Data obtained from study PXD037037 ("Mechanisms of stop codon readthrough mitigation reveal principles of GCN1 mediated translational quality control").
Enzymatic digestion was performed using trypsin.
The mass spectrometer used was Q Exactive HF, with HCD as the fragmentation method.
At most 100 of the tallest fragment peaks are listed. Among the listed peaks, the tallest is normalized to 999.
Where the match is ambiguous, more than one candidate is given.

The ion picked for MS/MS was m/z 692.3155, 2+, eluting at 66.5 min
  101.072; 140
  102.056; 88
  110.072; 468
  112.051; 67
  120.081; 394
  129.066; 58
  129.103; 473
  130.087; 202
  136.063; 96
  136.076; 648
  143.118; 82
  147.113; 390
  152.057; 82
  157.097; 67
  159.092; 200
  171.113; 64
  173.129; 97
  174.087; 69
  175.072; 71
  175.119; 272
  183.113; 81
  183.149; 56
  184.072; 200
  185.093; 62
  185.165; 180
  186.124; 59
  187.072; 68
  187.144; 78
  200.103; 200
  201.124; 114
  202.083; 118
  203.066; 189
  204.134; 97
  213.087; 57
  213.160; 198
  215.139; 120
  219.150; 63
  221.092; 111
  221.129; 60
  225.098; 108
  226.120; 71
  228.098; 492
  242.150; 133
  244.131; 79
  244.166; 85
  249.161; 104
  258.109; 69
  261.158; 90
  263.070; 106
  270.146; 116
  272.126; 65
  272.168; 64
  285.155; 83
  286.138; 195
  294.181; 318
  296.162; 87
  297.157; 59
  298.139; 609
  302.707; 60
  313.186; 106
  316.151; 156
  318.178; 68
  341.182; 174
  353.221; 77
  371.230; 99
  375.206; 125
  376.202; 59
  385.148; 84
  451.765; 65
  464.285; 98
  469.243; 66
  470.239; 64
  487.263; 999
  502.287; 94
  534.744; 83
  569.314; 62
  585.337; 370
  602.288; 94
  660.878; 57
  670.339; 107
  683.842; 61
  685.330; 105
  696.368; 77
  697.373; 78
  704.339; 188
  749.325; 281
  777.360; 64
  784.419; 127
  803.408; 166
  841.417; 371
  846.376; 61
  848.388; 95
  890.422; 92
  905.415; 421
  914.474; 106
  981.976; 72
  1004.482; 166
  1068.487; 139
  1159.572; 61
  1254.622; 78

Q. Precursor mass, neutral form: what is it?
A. 1382.616 Da; that is (m/z − 1.00728) times 2.

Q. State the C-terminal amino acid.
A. R, arginine.

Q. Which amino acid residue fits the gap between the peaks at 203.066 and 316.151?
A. A residue mass of 113.084, that of leucine or isoleucine (L/I), matches the observed gap of 113.085.

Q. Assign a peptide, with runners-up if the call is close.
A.
1. DSLYGVM[Oxidation]DPNTR [0.99]

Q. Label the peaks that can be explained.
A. 175.119: y1, 487.263: y4, 602.288: y5, 749.325: y6, 848.388: y7, 905.415: y8, 1068.487: y9, 534.744: y9^2+, 203.066: b2, 316.151: b3, 470.239: y4-NH3, 685.330: y6-CH4SO, 841.417: y8-CH4SO, 1004.482: y9-CH4SO, 298.139: b3-H2O, 175.072: a2, 136.076: immonium Y

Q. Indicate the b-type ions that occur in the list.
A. b2 and b3.

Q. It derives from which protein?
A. Dynein heavy chain, cytoplasmic (dhc-1, Q19020, Caenorhabditis elegans), residues 2201 to 2212.